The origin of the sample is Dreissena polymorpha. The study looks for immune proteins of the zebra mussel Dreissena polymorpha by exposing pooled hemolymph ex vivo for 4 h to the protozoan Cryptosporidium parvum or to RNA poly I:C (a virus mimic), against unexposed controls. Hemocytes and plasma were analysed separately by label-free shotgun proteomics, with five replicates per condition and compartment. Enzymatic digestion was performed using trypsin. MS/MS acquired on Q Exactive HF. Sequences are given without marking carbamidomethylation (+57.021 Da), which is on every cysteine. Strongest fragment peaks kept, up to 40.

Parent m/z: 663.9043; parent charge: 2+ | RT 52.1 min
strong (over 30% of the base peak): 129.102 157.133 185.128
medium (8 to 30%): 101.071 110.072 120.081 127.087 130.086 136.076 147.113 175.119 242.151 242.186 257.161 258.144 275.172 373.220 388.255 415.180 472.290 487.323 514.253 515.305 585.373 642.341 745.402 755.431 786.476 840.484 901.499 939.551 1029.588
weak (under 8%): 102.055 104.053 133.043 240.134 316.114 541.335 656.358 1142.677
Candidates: {"ALLKDAEVVLQK": "secure"}
Modified residues: none
Elemental formula: C60H107N15O18
Precursor error: +1.7 ppm
Backbone bonds with an ion: 8 of 11
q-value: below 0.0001
Protein's organism: Dreissena polymorpha
Peak labels: 101.071 = imm. Q, 102.055 = imm. E, 129.102 = y1-H2O, 130.086 = y1-NH3, 147.113 = y1, 157.133 = a2, 185.128 = b2, 242.151 = internal LQ, 242.186 = internal LK, 257.161 = y2-H2O, 258.144 = y2-NH3, 275.172 = y2, 316.114 = internal DAE, 388.255 = y3, 415.180 = internal DAEV, 487.323 = y4, 515.305 = y9++, 541.335 = b5, 786.476 = y7, 840.484 = b8, 901.499 = y8, 939.551 = b9, 1029.588 = y9, 1142.677 = y10